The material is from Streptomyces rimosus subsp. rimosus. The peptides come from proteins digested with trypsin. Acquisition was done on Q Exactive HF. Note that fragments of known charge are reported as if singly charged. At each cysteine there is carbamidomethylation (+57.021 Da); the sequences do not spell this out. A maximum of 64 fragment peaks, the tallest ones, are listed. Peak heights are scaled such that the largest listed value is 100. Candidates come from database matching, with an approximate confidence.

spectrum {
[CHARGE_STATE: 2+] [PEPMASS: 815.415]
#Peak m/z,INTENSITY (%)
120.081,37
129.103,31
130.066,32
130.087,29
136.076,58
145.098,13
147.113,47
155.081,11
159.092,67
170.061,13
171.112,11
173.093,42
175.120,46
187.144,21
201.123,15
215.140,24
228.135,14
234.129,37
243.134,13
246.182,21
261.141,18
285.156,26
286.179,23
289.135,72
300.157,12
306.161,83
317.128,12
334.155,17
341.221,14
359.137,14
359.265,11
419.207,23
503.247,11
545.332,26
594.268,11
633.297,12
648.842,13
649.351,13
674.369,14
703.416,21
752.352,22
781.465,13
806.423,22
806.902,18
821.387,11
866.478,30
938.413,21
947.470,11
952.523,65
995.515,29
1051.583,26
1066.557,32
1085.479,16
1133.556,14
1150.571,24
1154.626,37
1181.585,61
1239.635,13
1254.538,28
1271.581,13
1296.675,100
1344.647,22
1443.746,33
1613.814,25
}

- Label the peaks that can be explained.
  147.113: y1 +K
246.182: y2 +V
359.265: y3 +L
545.332: y5 +AD
781.465: y7 +HV
952.523: y9 +GN
1051.583: y10 +V
1296.675: y13 +GGM
648.842: y13++
1443.746: y14 +F
334.155: b2 +WF
1271.581: b12
129.103: y1-H2O
130.087: y1-NH3
1254.538: b12-NH3
306.161: a2
806.423: precursor-H2O++
806.902: precursor-NH3++
171.112: VA internal
300.157: ADL internal
120.081: imm(F)
159.092: imm(W)

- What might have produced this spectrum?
  WFGGMVGNHVADLVK - firm

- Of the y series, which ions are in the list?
  y1, y2, y3, y5, y7, y9, y10, y13 and y14.

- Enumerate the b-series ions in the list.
  b2 and b12.

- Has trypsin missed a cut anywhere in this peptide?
  No site was missed.

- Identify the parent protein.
  F420-dependent glucose-6-phosphate dehydrogenase (fgd3, A0ABY3YWT6), residues 222 to 236.